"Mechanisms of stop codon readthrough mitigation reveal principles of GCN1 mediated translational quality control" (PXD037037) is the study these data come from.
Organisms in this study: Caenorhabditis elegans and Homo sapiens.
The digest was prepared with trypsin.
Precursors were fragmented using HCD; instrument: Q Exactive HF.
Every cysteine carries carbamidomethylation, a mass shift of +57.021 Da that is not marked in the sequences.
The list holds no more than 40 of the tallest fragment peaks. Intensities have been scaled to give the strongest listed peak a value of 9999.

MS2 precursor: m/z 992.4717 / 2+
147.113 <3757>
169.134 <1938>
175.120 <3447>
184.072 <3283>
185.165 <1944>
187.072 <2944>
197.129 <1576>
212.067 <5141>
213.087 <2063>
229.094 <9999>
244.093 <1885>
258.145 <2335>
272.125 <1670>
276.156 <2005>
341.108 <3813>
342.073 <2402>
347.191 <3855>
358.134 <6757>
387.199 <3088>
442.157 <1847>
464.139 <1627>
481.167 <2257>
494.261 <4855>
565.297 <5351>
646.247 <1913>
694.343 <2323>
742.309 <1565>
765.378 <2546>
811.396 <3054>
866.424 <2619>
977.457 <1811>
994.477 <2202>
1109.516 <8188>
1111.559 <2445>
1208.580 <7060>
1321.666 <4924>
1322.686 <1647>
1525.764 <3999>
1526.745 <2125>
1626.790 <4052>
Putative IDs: {"NNETGFLVDQTAEAFAEK": "confident, 99%"}
PTMs: none; Explained intensity: 72%; Neutral mass: 1982.929 Da
Peak assignments: b2 (229.09); y10 (1109.52); y11 (1208.58); b3 (358.13); y5 (565.30); b2-NH3 (212.07); y12 (1321.67); y4 (494.26); y15 (1626.79); y14 (1525.76); y3 (347.19); b3-NH3 (341.11); y1 (147.11); y8 (866.42); y7 (765.38); y2-H2O (258.15); y6 (694.34); y9 (994.48); y2 (276.16); b6-NH3 (646.25); int NE (244.09); b4-NH3 (442.16); y9-NH3 (977.46); int AEA (272.13)